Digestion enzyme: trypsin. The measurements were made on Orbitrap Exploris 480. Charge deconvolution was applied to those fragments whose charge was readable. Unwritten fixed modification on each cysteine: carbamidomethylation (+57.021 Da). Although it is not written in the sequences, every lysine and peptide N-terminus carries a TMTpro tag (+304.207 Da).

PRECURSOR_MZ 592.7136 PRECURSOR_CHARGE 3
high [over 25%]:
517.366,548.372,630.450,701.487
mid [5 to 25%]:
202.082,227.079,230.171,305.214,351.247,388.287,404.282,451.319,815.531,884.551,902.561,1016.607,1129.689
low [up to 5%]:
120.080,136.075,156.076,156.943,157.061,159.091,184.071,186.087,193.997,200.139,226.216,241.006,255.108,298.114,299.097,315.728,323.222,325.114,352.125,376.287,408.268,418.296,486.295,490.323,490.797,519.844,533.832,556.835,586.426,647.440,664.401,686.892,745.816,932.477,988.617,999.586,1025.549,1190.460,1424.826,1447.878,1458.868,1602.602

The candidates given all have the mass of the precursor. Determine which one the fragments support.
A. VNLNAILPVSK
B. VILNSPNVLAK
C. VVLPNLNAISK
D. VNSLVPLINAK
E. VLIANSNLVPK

Choose E, VLIANSNLVPK. b and y ion matches: 2 for A, 4 for B, 2 for C, 2 for D and 11 for E.

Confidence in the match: 99%
Labelled peaks: 548.372 y2, 630.450 b3, 701.487 b4, 517.366 b2, 451.319 y1, 884.551 b6-H2O, 1016.607 b7, 404.282 b1, 815.531 b5, 1129.689 b8, 902.561 b6, 305.214 cleaved tag, 202.082 internal NS, 647.440 y3, 184.071 internal NS-H2O, 186.087 internal AN, 988.617 a7, 999.586 b7-NH3, 376.287 a1